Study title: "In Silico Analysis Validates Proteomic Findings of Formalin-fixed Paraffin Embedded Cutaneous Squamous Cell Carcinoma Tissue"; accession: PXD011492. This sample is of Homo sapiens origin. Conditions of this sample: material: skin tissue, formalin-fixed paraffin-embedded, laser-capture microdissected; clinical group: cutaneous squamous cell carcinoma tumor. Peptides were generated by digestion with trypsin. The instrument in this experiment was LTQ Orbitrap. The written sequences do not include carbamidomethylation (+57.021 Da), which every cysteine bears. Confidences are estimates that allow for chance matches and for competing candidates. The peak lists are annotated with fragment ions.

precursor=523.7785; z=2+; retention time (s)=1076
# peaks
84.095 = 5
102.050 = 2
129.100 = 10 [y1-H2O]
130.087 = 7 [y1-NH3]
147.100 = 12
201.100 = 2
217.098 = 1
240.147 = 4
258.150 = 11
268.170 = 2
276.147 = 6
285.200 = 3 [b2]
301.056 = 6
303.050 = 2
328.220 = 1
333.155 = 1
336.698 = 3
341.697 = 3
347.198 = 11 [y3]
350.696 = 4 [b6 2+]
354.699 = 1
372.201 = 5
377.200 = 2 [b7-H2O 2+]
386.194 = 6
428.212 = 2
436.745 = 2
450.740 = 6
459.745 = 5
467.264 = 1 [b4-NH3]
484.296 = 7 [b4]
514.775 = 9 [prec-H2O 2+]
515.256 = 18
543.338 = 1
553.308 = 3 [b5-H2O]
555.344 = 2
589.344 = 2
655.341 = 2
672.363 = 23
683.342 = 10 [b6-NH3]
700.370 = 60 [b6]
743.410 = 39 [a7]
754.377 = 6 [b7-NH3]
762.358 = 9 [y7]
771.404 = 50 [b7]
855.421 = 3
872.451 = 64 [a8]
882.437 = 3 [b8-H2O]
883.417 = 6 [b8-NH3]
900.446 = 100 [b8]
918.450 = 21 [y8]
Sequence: KRAQSEAEK
Estimated confidence: very strong
Elemental formula: C42H75N15O16
Calculated monoisotopic mass: 1045.5516 Da
Bonds covered: 6 of 8
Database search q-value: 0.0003
Source protein: Moesin (MSN, P26038)
Precursor neutral mass: 1045.542 Da
Residues whose order the peaks leave open: A3-Q4, S5-E6